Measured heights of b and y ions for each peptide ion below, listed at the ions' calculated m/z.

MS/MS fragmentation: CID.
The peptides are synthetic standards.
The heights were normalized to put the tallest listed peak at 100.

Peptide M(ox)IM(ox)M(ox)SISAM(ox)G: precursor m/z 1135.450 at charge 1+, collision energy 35
- 408.162 (10) = b3
- 555.198 (17) = b4
- 581.260 (4) = y6
- 642.230 (19) = b5
- 728.295 (13) = y7
- 755.314 (50) = b6
- 842.346 (27) = b7
- 875.331 (30) = y8
- 913.383 (48) = b8
- 1060.418 (100) = b9

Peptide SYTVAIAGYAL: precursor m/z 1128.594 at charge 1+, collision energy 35
- 494.261 (1) = y5
- 522.256 (2) = b5
- 607.345 (5) = y6
- 635.340 (6) = b6
- 678.382 (4) = y7
- 706.377 (10) = b7
- 763.398 (9) = b8
- 777.451 (6) = y8
- 878.498 (3) = y9
- 926.462 (75) = b9
- 997.499 (100) = b10

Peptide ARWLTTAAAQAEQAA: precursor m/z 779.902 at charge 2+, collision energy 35
- 289.151 (5) = y3
- 400.724 (12) = b7^2
- 414.225 (3) = b3
- 418.193 (4) = y4
- 471.761 (4) = b9^2
- 489.230 (12) = y5
- 527.309 (18) = b4
- 535.791 (3) = b10^2
- 571.309 (6) = b11^2
- 617.289 (26) = y6
- 628.357 (17) = b5
- 635.831 (18) = b12^2
- 688.326 (26) = y7
- 699.860 (33) = b13^2
- 729.404 (16) = b6
- 735.378 (100) = b14^2
- 744.384 (9) = y14^2
- 759.363 (15) = y8
- 800.441 (32) = b7
- 830.400 (7) = y9
- 871.478 (46) = b8
- 931.448 (10) = y10
- 942.516 (52) = b9
- 1032.496 (10) = y11
- 1070.574 (59) = b10
- 1141.611 (29) = b11
- 1145.580 (3) = y12
- 1270.654 (26) = b12
- 1331.659 (4) = y13
- 1398.712 (1) = b13

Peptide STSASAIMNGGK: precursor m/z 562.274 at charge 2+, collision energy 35
- 189.087 (13) = b2
- 204.134 (7) = y2
- 261.156 (14) = y3
- 276.119 (12) = b3
- 345.684 (4) = y7^2
- 347.156 (14) = b4
- 375.199 (46) = y4
- 389.200 (9) = y8^2
- 424.718 (9) = y9^2
- 434.188 (22) = b5
- 468.234 (29) = y10^2
- 505.225 (43) = b6
- 506.239 (88) = y5
- 518.758 (25) = y11^2
- 618.309 (54) = b7
- 619.323 (100) = y6
- 690.360 (61) = y7
- 749.350 (20) = b8
- 777.392 (87) = y8
- 848.429 (28) = y9
- 863.393 (22) = b9
- 920.414 (6) = b10
- 935.461 (80) = y10
- 977.436 (12) = b11

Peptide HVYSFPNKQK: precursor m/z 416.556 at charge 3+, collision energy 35
- 147.113 (12) = y1
- 200.603 (3) = b3^2
- 202.137 (2) = y3^2
- 237.135 (22) = b2
- 244.119 (4) = b4^2
- 259.158 (1) = y4^2
- 275.171 (6) = y2
- 307.685 (100) = y5^2
- 317.653 (3) = b5^2
- 366.179 (2) = b6^2
- 381.219 (14) = y6^2
- 400.198 (7) = b3
- 403.266 (12) = y3
- 424.735 (5) = y7^2
- 487.230 (59) = b4
- 506.267 (34) = y8^2
- 517.309 (20) = y4
- 551.277 (18) = b9^2
- 555.801 (32) = y9^2
- 614.362 (68) = y5
- 634.298 (24) = b5
- 761.430 (2) = y6
- 848.462 (2) = y7
- 973.489 (2) = b8